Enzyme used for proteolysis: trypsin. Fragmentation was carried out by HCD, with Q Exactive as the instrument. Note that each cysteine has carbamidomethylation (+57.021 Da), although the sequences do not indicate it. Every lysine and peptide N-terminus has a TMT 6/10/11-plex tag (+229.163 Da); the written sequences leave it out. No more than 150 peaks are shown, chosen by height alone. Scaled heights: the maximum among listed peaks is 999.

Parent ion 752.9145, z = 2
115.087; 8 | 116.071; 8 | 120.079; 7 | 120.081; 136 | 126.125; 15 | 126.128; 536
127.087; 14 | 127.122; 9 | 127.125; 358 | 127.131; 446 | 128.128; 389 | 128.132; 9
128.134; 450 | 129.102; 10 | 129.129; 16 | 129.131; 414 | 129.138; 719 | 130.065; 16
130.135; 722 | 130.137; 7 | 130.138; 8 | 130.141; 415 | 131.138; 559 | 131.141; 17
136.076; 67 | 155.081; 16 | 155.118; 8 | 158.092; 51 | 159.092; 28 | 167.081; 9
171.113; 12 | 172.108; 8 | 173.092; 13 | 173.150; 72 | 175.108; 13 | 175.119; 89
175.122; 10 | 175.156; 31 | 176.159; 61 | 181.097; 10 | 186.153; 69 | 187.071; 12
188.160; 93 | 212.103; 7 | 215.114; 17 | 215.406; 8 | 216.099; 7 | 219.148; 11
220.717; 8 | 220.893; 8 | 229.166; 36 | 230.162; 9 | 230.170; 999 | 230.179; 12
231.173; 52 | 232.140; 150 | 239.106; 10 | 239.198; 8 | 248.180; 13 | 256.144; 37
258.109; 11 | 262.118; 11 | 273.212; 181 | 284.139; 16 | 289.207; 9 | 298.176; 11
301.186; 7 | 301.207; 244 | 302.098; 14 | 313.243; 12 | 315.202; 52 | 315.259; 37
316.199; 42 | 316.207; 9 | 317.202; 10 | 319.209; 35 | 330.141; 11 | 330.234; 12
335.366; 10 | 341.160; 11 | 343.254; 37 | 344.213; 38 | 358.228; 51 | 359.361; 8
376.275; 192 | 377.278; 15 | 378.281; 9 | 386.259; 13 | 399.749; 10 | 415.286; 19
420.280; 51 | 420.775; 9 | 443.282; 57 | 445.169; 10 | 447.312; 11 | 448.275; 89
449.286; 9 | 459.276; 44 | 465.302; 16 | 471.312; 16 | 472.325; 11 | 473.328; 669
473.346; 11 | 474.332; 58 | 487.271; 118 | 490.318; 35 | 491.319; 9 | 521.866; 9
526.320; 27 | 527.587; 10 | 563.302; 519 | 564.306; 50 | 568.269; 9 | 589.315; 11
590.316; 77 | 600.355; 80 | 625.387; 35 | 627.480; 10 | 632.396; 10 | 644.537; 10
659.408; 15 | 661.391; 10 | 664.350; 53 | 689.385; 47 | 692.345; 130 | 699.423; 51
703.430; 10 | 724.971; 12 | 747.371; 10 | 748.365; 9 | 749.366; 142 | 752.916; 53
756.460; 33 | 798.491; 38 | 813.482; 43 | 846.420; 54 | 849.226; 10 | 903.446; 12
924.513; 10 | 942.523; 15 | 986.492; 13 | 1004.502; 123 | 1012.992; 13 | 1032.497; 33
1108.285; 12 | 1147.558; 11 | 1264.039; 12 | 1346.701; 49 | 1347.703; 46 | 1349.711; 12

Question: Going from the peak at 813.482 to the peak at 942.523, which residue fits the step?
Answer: Spacing 129.041 -> glutamate (E), residue mass 129.043.

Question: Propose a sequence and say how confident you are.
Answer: AFDEGPWPK
Probability correct: 99%

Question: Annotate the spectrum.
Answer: 120.081 -> imm F, 126.125 -> reporter ion, 126.128 -> reporter ion, 127.087 -> int. GP-CO, 127.122 -> reporter ion, 127.125 -> reporter ion, 127.131 -> reporter ion, 128.128 -> reporter ion, 128.132 -> reporter ion, 128.134 -> reporter ion, 129.129 -> reporter ion, 129.131 -> reporter ion, 129.138 -> reporter ion, 130.135 -> reporter ion, 130.137 -> reporter ion, 130.138 -> reporter ion, 130.141 -> reporter ion, 131.138 -> reporter ion, 131.141 -> reporter ion, 155.081 -> int. GP, 159.092 -> imm W, 187.071 -> int. EG, 230.170 -> whole tag, 231.173 -> whole tag 13C, 256.144 -> int. PW-CO, 273.212 -> a_1, 284.139 -> int. PW, 301.207 -> b_1, 302.098 -> int. DEG, 341.160 -> int. GPW, 376.275 -> y_1, 377.278 -> y_1 13C, 420.280 -> a_2, 448.275 -> b_2, 473.328 -> y_2, 474.332 -> y_2 13C, 563.302 -> b_3, 564.306 -> b_3 13C, 659.408 -> y_3, 664.350 -> a_4, 692.345 -> b_4, 749.366 -> b_5, 752.916 -> prec^2, 756.460 -> y_4, 813.482 -> y_5, 846.420 -> b_6, 924.513 -> y_6-H2O, 942.523 -> y_6, 1004.502 -> a_7, 1032.497 -> b_7

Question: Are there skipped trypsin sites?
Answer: It has none.